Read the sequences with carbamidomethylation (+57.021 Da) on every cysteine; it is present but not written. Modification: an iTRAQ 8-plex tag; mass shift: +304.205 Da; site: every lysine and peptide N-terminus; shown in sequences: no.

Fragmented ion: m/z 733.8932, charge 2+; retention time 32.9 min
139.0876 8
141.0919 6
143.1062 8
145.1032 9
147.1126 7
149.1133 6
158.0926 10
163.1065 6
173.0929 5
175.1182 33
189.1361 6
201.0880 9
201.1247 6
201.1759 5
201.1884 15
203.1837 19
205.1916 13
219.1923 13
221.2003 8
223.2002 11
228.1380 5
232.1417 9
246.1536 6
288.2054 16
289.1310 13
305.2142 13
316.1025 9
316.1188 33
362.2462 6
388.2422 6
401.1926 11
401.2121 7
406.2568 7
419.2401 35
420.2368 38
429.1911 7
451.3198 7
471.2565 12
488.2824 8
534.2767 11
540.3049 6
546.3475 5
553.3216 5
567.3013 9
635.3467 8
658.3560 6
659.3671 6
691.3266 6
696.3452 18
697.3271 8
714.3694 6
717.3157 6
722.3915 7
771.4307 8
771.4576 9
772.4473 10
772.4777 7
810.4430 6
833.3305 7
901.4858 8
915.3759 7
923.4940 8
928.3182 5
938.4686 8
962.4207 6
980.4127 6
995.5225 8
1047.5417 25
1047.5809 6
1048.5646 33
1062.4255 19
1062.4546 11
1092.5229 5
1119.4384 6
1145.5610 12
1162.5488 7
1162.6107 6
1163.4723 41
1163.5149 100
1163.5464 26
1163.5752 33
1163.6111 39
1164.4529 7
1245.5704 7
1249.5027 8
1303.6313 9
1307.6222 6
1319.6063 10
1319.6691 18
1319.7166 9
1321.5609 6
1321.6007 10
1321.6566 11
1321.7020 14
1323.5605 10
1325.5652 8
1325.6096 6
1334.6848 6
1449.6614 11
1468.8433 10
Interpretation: DFELNALNAR
Assignment confidence: probable
Formula: C57[13C]7H103N18[15N]O20
Calculated mass: 1465.7832 Da
Precursor error: -7.7 ppm
Stretches of unproven order: N5-N8
Peak labels: 175.12 = y(1)+; 246.15 = y(2)+; 658.36 = y(6)+; 771.46 = y(7)+; 1047.54 = y(9)+; 420.24 = b(1)+; 567.30 = b(2)+; 696.35 = b(3)+; 158.09 = y(1)-NH3+

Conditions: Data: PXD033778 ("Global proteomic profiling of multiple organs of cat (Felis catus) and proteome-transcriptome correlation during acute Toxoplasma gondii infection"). The origin of the sample is Felis catus. Experimental condition: time: 7 days post-infection. The proteins were cleaved with trypsin. Instrument used: TripleTOF 5600.